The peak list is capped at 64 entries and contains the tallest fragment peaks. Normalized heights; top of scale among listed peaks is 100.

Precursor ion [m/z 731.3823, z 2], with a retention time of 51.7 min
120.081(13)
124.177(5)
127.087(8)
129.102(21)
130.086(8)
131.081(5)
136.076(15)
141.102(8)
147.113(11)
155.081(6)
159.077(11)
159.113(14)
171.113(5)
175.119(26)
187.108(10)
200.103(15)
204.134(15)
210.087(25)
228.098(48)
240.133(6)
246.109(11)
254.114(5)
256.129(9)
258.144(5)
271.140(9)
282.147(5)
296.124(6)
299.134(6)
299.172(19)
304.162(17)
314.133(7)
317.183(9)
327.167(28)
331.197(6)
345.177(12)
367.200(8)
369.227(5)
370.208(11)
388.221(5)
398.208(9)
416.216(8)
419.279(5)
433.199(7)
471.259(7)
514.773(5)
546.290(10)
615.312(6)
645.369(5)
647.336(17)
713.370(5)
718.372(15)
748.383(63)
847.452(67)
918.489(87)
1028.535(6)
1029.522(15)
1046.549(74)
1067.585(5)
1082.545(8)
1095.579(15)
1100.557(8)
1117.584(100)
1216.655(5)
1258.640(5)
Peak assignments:
- y1, 175.12
- y2, 304.16
- y4, 546.29
- y5, 647.34
- y6, 748.38
- y7, 847.45
- y8, 918.49
- y9, 1046.55
- y10, 1117.58
- y11, 1216.66
- b2, 159.08
- b3, 246.11
- b4, 345.18
- b5, 416.22
- b7, 615.31
- y9-H2O, 1028.54
- y9-NH3, 1029.52
- y9-H2O++, 514.77
- y10-NH3, 1100.56
- b3-H2O, 228.10
- b4-H2O, 327.17
- b5-H2O, 398.21
- a2, 131.08
- a4, 317.18
- a5, 388.22
- internal SV-CO, 159.11
- internal VA, 171.11
- internal SV, 187.11
- internal AQ, 200.10
- internal SVA-H2O, 240.13
- internal SVA, 258.14
- internal AQA, 271.14
- internal VAQ, 299.17
- internal VAQA, 370.21
Peptide: ASSVAQAVTTLQ[+0.9840]ER
Match probability: 0.99
Mods: deamidation on Q12
Theoretical neutral mass: 1460.7471 Da
Precursor error: +2.0 ppm
Matched intensity: 73%
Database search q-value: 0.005
Protein match: ATP synthase subunit alpha (atpA, A0A6B7IHV9)
Location: 201-214
Precursor neutral mass: 1460.750 Da

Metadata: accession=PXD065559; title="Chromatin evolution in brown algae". The study surveys histone post-translational modifications across brown algae and an outgroup to trace chromatin evolution. Histones from fertile gametophytes of several species were profiled by mass spectrometry to identify modifications, alongside ChIP-seq and RNA-seq. Recorded for this sample: organism: Undaria pinnatifida; medium: Provasoli enriched seawater; extract: acid-extracted histones, in-gel trypsin digest; method: Orbitrap Astral, data-dependent acquisition. Digested with trypsin. Ions fragmented via HCD.